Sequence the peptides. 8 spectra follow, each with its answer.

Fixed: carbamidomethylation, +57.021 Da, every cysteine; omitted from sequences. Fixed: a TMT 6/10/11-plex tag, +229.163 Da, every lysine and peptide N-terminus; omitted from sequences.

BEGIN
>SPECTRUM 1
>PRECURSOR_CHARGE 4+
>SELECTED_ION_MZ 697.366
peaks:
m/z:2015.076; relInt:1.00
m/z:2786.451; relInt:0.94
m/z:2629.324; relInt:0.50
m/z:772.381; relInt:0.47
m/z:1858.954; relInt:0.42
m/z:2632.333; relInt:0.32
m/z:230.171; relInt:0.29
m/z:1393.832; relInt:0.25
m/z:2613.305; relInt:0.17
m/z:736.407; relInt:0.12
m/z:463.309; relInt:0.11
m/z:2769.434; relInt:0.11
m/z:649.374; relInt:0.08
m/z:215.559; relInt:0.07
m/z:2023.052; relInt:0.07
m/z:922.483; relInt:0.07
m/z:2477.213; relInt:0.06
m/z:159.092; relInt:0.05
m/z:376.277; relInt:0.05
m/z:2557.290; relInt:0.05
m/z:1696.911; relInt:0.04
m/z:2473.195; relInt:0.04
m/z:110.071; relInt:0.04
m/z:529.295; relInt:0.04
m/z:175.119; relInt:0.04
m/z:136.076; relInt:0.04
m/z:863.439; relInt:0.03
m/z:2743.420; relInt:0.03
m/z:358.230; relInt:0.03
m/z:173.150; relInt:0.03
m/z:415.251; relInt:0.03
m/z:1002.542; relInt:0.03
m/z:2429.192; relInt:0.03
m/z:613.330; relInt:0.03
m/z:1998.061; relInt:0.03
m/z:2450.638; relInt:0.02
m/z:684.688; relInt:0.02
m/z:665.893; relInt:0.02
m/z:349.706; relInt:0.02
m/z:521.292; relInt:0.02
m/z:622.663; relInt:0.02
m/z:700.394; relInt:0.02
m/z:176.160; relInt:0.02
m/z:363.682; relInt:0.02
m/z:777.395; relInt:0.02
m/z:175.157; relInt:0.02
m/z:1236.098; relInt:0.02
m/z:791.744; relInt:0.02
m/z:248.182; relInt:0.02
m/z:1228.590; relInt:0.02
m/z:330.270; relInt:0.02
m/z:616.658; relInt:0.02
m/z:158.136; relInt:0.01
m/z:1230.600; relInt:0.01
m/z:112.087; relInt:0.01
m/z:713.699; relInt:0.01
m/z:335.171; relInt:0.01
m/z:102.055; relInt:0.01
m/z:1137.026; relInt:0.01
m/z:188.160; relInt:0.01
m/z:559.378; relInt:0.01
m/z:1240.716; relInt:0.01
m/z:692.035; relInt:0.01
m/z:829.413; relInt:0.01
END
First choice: GQNQDYRGGKNSTWSGESK (strong)
Modifications: only the fixed ones | Matched intensity: 54% | Cleavages seen: 8 of 18
Assigned peaks:
102.06,imm E
112.09,imm R-NH3
136.08,imm Y
159.09,imm W
230.17,intact tag
376.28,y1
415.25,b2
463.31,y2
529.30,b3
649.37,y4
736.41,y5
772.38,b5
922.48,y6
1998.06,y14-NH3
2015.08,y14
2786.45,p

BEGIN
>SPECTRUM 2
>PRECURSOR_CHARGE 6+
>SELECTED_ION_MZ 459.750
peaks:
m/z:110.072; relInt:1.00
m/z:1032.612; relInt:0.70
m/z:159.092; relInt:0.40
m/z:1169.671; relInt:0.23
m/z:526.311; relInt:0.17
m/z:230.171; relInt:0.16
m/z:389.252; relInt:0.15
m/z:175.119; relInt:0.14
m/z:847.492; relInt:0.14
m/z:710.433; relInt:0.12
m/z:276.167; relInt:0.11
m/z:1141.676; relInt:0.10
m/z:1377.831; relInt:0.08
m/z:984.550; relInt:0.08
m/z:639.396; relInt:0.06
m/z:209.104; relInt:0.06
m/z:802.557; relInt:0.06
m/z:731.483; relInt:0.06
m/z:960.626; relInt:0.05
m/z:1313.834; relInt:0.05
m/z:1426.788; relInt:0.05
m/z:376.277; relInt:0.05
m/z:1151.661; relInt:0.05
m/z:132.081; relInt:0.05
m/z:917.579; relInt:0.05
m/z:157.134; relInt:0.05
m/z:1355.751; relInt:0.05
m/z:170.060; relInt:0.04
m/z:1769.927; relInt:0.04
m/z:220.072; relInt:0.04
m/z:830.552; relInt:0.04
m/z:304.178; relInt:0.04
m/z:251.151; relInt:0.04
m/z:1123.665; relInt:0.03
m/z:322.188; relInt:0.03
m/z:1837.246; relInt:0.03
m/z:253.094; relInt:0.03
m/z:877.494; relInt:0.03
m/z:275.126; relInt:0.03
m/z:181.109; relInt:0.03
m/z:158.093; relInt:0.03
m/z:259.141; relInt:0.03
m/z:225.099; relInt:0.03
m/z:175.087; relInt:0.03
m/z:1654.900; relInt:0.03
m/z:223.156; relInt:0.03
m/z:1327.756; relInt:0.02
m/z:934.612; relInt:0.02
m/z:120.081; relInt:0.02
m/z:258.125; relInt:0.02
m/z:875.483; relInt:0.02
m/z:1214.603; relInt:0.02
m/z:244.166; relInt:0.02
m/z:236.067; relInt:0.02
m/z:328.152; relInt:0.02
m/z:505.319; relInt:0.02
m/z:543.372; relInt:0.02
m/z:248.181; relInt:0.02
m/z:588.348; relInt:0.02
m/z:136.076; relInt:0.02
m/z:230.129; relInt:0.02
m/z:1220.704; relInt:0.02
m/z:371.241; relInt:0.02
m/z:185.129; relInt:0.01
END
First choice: KSGVSDHWALDDHHALHLTR (very strong)
Modifications: only the fixed ones | Matched intensity: 86% | Cleavages seen: 17 of 19
Assigned peaks:
110.07,imm H
157.13,int. AL-CO
158.09,y1-NH3
159.09,imm W
175.12,y1
181.11,int. HA-CO
185.13,int. AL
209.10,int. HA
223.16,int. LH-CO
225.10,int. DH-CO
230.13,int. WA-CO
230.17,intact tag
251.15,int. LH
253.09,int. DH
258.13,int. WA
259.14,y2-NH3
275.13,int. HH
276.17,y2
322.19,int. HAL
371.24,y3-H2O
389.25,y3
526.31,y4
639.40,y5
710.43,y6
731.48,b3
802.56,a4
830.55,b4
847.49,y7
917.58,b5
984.55,y8
1032.61,b6
1141.68,a7
1151.66,b7-H2O
1169.67,b7
1214.60,y10
1327.76,a8
1355.75,b8
1426.79,b9
1654.90,b11
1769.93,b12

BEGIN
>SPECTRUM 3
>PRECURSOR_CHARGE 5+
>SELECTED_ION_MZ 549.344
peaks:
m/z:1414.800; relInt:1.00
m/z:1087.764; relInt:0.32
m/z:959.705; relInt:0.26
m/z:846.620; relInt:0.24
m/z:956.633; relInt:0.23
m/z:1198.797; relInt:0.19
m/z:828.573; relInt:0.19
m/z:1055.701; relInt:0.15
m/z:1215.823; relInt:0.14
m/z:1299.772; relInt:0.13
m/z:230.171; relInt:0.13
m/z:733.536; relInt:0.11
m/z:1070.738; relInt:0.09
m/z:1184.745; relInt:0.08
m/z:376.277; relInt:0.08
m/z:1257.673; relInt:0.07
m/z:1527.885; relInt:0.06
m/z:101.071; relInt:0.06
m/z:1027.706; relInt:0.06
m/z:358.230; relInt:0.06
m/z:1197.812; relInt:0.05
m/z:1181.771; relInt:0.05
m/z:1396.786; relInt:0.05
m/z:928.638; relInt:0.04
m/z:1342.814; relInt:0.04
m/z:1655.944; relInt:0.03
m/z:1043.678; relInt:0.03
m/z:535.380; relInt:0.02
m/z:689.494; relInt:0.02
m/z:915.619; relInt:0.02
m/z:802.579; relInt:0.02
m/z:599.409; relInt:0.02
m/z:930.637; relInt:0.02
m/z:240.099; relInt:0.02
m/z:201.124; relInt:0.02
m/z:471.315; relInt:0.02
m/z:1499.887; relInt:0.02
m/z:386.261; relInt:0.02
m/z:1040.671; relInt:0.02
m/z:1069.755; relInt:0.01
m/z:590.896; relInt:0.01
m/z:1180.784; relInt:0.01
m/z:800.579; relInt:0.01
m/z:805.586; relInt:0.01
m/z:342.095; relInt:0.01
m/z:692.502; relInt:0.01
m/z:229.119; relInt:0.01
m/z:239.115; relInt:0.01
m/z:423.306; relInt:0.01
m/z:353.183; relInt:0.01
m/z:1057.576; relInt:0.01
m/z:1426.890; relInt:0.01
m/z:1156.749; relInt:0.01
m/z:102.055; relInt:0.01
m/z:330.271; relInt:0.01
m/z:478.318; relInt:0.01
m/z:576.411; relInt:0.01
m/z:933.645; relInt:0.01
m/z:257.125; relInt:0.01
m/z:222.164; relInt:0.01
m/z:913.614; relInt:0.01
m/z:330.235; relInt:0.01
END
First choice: QIKQVEDDIQQLLKK (very strong)
Modifications: only the fixed ones | Matched intensity: 87% | Cleavages seen: 14 of 14
Assigned peaks:
101.07,imm Q
102.06,imm E
201.12,int. VE-CO
229.12,int. VE
230.17,intact tag
257.13,int. QQ
330.24,a1
358.23,b1
376.28,y1
471.32,b2
599.41,int. IKQ
733.54,y2
800.58,a3
828.57,b3
846.62,y3
928.64,a4
956.63,b4
959.71,y4
1027.71,a5
1055.70,b5
1070.74,y5-NH3
1087.76,y5
1156.75,a6
1184.75,b6
1198.80,y6-NH3
1215.82,y6
1299.77,b7
1396.79,b8-H2O
1414.80,b8
1499.89,a9
1527.89,b9
1655.94,b10

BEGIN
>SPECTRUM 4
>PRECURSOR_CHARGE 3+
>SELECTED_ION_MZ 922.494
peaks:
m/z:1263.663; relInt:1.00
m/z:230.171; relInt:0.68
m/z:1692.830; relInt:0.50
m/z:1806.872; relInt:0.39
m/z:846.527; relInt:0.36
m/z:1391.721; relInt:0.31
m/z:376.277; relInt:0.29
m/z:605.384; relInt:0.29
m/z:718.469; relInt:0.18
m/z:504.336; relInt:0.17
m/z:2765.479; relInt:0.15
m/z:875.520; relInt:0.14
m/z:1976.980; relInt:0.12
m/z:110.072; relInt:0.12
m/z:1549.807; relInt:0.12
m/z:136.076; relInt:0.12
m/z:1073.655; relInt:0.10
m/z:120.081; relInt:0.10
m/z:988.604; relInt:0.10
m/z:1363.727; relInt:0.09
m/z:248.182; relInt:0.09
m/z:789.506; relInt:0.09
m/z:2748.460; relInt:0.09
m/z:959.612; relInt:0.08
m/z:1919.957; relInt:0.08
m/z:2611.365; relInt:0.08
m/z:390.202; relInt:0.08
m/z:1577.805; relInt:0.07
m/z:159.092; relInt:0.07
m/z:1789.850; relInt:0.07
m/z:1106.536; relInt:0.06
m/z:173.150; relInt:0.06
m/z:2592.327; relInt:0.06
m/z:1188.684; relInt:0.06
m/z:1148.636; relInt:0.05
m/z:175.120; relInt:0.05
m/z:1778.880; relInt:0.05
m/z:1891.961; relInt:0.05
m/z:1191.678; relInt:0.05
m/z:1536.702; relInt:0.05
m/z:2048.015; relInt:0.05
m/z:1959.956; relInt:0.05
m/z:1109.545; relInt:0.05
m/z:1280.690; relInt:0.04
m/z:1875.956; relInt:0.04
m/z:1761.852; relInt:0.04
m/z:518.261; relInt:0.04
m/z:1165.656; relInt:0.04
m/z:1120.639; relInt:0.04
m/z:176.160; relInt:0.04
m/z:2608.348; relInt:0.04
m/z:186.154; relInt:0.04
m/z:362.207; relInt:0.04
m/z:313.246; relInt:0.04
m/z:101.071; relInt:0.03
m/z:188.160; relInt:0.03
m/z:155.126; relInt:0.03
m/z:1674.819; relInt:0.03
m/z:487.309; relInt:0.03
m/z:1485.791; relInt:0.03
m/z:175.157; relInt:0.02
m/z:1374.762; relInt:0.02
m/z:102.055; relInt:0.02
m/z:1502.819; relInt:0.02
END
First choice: CQKICDQWDNLGALTQK (very strong)
Modifications: only the fixed ones | Matched intensity: 81% | Cleavages seen: 16 of 16
Assigned peaks:
101.07,imm Q
159.09,imm W
230.17,intact tag
362.21,a1
376.28,y1
390.20,b1
487.31,y2-NH3
504.34,y2
518.26,b2
605.38,y3
718.47,y4
789.51,y5
846.53,y6
875.52,b3
959.61,y7
988.60,b4
1073.66,y8
1120.64,a5
1148.64,b5
1188.68,y9
1263.66,b6
1363.73,a7
1374.76,y10
1391.72,b7
1485.79,y11-NH3
1502.82,y11
1549.81,a8
1577.81,b8
1674.82,b9-H2O
1692.83,b9
1778.88,a10
1789.85,b10-NH3
1806.87,b10
1891.96,a11
1919.96,b11
1959.96,b12-NH3
1976.98,b12
2048.02,b13
2765.48,p

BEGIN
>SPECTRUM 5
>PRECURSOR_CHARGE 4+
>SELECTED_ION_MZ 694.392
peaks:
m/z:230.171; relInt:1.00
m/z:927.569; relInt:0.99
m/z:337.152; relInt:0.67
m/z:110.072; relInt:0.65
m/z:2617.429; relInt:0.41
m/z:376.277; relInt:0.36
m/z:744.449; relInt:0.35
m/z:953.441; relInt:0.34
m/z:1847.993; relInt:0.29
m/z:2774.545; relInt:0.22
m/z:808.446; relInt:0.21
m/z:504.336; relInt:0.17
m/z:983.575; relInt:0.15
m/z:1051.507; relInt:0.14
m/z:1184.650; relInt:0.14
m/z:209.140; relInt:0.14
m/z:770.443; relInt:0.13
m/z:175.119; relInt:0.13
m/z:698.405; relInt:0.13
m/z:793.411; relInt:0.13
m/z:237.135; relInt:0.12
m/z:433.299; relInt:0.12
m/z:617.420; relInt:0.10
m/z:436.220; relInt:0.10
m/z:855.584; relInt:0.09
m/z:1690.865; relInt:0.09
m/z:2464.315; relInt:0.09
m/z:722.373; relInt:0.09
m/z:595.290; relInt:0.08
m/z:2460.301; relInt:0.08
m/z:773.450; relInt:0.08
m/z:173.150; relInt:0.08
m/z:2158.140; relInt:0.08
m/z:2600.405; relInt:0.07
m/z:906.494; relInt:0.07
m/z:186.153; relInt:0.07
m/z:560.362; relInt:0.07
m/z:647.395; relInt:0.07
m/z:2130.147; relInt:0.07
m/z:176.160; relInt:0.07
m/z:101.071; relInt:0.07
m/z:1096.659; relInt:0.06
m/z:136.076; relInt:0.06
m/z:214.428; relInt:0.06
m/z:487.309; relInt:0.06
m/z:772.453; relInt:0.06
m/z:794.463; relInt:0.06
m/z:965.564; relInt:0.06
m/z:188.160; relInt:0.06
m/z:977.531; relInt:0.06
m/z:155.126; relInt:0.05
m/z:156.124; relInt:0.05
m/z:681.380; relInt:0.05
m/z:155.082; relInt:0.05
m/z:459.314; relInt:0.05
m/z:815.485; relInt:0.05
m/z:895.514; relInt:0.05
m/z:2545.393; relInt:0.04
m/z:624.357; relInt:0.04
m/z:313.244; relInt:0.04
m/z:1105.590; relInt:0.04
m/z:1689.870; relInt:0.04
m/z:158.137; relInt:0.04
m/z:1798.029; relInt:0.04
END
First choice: PQKDPCQKQACEIQK (very strong)
Modifications: only the fixed ones | Matched intensity: 40% | Cleavages seen: 8 of 14
Assigned peaks:
101.07,imm Q
230.17,intact tag
376.28,y1
487.31,y2-NH3
504.34,y2
617.42,y3
698.41,int. QKDP
906.49,y5
927.57,b4
977.53,y6
1105.59,y7
1184.65,b6
1798.03,b9
1847.99,y11
2130.15,a12
2158.14,b12
2774.55,p

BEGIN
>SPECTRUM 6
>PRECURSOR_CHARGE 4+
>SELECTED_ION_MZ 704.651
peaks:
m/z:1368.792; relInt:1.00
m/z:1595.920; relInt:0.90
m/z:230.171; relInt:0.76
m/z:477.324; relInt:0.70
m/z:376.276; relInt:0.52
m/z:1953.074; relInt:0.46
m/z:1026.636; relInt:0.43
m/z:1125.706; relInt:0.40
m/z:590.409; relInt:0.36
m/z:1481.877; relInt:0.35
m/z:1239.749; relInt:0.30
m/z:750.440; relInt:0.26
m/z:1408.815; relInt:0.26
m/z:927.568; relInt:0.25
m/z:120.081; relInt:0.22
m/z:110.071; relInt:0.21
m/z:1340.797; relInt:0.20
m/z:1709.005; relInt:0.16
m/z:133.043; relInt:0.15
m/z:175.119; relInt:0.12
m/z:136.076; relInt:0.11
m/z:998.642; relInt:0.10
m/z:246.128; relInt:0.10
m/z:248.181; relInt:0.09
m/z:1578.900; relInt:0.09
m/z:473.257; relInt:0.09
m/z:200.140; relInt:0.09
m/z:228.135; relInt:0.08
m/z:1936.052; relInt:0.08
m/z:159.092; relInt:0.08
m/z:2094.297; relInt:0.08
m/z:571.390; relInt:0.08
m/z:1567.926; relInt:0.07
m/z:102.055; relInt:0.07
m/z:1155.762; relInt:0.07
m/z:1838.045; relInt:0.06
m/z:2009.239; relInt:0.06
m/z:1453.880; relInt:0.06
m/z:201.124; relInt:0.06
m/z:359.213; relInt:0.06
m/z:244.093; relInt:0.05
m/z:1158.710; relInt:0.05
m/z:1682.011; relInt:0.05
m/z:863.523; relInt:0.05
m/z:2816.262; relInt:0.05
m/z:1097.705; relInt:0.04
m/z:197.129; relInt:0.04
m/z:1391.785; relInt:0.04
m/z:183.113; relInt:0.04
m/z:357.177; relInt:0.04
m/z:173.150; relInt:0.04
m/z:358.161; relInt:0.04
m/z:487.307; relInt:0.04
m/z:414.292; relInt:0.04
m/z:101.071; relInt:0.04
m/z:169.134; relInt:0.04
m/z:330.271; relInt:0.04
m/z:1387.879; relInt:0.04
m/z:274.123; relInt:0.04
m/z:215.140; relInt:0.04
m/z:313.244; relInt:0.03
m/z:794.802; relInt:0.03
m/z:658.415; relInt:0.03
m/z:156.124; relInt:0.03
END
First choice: ENPKVVNEINIEDLCLTK (very strong)
Modifications: only the fixed ones | Matched intensity: 81% | Cleavages seen: 16 of 17
Assigned peaks:
102.06,imm E
133.04,imm C(cam)
197.13,int. LT-H2O
200.14,int. IN-CO
215.14,int. LT
228.14,int. IN
230.17,intact tag
244.09,int. NE
246.13,int. LC-CO
274.12,int. LC
357.18,int. NEI
358.16,int. IED
359.21,b1
376.28,y1
473.26,b2
477.32,y2
590.41,y3
750.44,y4
863.52,y5
927.57,b4
998.64,a5
1026.64,b5
1097.71,a6
1125.71,b6
1239.75,b7
1340.80,a8
1368.79,b8
1453.88,a9
1481.88,b9
1567.93,a10
1578.90,b10-NH3
1595.92,b10
1709.01,b11
1838.05,b12
1936.05,b13-NH3
1953.07,b13

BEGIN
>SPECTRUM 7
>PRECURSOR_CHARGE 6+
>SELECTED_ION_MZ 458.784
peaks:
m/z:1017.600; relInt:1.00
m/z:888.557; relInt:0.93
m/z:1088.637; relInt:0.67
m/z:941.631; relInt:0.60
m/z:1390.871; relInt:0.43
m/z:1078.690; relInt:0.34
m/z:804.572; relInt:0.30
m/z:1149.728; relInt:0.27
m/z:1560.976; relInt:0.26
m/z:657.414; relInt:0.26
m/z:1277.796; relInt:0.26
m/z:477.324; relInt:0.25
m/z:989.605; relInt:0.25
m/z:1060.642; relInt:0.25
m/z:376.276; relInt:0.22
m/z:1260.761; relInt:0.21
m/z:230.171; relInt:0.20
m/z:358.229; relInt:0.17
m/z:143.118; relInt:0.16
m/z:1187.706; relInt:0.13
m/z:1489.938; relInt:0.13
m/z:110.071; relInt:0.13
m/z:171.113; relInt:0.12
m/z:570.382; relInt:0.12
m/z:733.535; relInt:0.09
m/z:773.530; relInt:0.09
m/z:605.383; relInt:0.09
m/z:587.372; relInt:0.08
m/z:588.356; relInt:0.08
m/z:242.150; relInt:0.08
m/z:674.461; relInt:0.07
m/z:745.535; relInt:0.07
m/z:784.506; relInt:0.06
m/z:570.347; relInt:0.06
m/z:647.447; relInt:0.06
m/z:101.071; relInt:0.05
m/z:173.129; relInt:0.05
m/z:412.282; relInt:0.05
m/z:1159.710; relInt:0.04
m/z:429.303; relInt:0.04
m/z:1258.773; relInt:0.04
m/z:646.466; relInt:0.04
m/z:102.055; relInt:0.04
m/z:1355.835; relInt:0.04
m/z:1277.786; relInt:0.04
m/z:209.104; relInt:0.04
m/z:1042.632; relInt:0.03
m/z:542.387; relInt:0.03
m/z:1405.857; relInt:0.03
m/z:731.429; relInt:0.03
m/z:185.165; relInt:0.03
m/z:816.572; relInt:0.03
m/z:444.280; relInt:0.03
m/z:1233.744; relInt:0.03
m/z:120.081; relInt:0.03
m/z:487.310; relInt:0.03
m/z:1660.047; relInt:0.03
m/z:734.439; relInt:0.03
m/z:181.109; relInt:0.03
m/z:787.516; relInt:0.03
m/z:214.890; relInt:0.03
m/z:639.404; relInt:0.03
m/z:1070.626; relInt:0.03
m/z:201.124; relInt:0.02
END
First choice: SKVDEAVAVLQAHHAKK (very strong)
Modifications: only the fixed ones | Matched intensity: 78% | Cleavages seen: 15 of 16
Assigned peaks:
101.07,imm Q
102.06,imm E
110.07,imm H
143.12,int. AV-CO
171.11,int. AV
181.11,int. AH-CO
209.10,int. AH
230.17,intact tag
242.15,int. LQ
376.28,y1
429.30,int. AK
646.47,a2
674.46,b2
733.54,y2
745.54,a3
773.53,b3
804.57,y3
888.56,b4
941.63,y4
989.61,a5
1017.60,b5
1060.64,a6
1070.63,b6-H2O
1078.69,y5
1088.64,b6
1149.73,y6
1159.71,a7
1187.71,b7
1260.76,y7-NH3
1277.79,y7
1390.87,y8
1489.94,y9
1560.98,y10
1660.05,y11

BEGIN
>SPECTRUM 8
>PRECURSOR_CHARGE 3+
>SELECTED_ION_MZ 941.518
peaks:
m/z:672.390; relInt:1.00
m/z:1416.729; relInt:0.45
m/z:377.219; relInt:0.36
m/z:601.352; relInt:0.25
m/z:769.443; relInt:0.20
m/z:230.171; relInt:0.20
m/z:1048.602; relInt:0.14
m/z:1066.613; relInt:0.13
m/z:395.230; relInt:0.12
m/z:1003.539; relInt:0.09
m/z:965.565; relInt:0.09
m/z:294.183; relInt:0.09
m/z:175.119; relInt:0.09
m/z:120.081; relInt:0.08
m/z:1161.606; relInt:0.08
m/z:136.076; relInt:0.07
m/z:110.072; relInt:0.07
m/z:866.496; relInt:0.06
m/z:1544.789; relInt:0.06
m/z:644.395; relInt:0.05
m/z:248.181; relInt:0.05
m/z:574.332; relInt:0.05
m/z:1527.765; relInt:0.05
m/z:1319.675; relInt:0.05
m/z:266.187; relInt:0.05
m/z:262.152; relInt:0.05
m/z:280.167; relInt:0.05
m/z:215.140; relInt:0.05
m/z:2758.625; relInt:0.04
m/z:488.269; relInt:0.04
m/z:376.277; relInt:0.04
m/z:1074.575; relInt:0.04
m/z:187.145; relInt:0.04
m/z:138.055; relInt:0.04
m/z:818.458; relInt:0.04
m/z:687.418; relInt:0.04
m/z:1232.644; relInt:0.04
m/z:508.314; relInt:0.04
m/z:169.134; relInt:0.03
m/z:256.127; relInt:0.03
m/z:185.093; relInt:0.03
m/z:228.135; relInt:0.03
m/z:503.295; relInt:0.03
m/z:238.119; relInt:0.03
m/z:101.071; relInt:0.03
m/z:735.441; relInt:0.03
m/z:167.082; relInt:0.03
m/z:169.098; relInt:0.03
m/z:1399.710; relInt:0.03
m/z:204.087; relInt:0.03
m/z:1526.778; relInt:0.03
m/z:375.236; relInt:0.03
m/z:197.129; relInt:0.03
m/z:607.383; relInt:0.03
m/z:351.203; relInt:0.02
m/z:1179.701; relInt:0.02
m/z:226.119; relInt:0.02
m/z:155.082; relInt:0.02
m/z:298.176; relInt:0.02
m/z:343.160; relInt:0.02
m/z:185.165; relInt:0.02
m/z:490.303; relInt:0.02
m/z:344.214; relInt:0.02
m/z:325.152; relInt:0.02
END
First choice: NSGLAPPVTIVQPSASAGQMLAQISR (very strong)
Modifications: only the fixed ones | Matched intensity: 80% | Cleavages seen: 23 of 25
Assigned peaks:
101.07,imm Q
167.08,int. PS-H2O
169.10,int. AP
169.13,int. PV-CO
175.12,y1
185.09,int. PS
187.15,int. TI-CO
197.13,int. PV
215.14,int. TI
226.12,int. QP
228.14,int. VQ
230.17,intact tag
262.15,y2
280.17,int. PVT-H2O
294.18,int. PPV
298.18,int. PVT
343.16,int. PSAS
344.21,b1
375.24,y3
395.23,int. PPVT
488.27,b3
503.30,y4
508.31,int. PPVTI
574.33,y5
601.35,b4
607.38,int. PPVTIV
644.40,a5
672.39,b5
687.42,y6
769.44,b6
818.46,y7
866.50,b7
965.57,b8
1003.54,y9
1048.60,b9-H2O
1066.61,b9
1074.58,y10
1161.61,y11
1179.70,b10
1232.64,y12
1319.68,y13
1399.71,y14-NH3
1416.73,y14
1526.78,y15-H2O
1527.77,y15-NH3
1544.79,y15

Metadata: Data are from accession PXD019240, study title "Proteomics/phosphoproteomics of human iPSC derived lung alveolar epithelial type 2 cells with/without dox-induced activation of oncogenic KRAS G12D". Organism(s): Homo sapiens. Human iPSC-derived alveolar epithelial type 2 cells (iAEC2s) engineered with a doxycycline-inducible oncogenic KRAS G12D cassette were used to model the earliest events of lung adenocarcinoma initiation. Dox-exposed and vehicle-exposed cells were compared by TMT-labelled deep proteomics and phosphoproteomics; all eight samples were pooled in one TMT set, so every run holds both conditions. The digesting enzyme was trypsin. The instrument used was Q Exactive HF-X. The peak lists were processed by MaxQuant, which moves fragments of known charge to their 1+ m/z.